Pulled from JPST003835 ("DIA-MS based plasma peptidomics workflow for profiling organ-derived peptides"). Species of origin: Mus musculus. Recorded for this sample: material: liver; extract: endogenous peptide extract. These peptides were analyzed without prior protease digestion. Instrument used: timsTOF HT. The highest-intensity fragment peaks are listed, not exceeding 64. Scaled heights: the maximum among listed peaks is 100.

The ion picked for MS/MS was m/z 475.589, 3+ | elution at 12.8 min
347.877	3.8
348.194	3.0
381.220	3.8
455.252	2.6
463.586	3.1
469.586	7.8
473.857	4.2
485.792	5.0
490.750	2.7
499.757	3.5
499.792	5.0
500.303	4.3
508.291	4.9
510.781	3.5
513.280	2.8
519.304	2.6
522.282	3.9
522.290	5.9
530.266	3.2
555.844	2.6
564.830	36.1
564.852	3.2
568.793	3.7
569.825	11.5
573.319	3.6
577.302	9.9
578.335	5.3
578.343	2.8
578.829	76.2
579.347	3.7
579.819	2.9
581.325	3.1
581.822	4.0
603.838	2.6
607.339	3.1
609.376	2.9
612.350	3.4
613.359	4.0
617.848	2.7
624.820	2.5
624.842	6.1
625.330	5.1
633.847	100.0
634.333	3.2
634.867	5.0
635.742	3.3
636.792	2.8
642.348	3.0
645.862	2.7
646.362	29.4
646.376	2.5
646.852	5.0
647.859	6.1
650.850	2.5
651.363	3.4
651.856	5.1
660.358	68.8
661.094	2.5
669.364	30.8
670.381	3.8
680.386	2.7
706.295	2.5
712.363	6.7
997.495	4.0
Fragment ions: 348.194 (b7-18(2+)), 469.586 (prec-18(3+)), 508.291 (b5-17), 513.280 (b10-18(2+)), 522.282 (b10(2+)), 568.793 (y10-17(2+)), 569.825 (b11-18(2+)), 577.302 (y10(2+)), 578.829 (b11(2+)), 612.350 (b6), 624.842 (y11-18(2+)), 625.330 (y5), 633.847 (y11(2+)), 660.358 (b12(2+)), 669.364 (y12(2+)), 712.363 (y6), 997.495 (y9)
Proposed sequence: SALRPSTSRSLYS
P(correct): 99%
Bond coverage: 10 of 12 | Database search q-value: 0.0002 | Organism: Mus musculus | Observed mass: 1423.745 Da | Residues the ladder does not order: P5-S6, R9-S10